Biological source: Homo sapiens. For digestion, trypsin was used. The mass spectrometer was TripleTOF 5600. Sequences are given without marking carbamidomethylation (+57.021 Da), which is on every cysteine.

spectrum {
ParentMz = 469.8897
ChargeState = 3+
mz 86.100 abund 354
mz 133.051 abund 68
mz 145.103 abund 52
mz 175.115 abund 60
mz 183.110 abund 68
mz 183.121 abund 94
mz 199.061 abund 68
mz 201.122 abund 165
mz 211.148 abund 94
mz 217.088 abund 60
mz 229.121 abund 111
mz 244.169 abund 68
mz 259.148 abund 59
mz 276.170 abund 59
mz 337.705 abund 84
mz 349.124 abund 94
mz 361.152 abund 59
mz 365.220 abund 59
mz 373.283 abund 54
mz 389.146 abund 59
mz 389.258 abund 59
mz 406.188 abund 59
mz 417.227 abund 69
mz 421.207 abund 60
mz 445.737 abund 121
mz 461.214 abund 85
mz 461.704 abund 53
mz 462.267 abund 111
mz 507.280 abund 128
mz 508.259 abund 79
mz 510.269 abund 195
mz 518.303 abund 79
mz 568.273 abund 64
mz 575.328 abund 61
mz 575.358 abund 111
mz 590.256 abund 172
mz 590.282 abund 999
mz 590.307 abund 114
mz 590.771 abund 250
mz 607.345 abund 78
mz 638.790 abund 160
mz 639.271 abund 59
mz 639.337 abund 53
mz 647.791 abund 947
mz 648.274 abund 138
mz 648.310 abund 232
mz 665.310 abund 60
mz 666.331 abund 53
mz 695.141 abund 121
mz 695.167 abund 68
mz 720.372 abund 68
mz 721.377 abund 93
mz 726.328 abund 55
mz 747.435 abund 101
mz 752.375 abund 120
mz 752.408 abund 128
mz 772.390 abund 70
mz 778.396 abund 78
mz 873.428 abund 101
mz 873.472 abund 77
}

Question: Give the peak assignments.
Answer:
590.282: y9 2+
647.791: y10 2+
86.100: L/I immonium
510.269: y8 2+
201.122: a2
638.790: y10-H2O 2+
445.737: y7 2+
229.121: b2
873.428: y7-NH3
337.705: y5 2+
518.303: y4
772.390: y6-NH3
276.170: y2
361.152: a3
389.146: b3
389.258: y3
639.271: y10-NH3 2+

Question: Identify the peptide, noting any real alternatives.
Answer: LDCETDREITR (confident, 99%)

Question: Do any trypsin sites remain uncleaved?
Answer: 1; cleavage was missed after R7.

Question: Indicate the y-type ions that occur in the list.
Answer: y2, y3, y4, y5, y7, y8, y9 and y10.

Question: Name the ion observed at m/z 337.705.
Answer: m/z 337.705: y5 2+, the last 5 residues (REITR), charge 2+.

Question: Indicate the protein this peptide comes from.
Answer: Ras-related protein Rab-12 (RAB12, Q6IQ22), residues 157 to 167.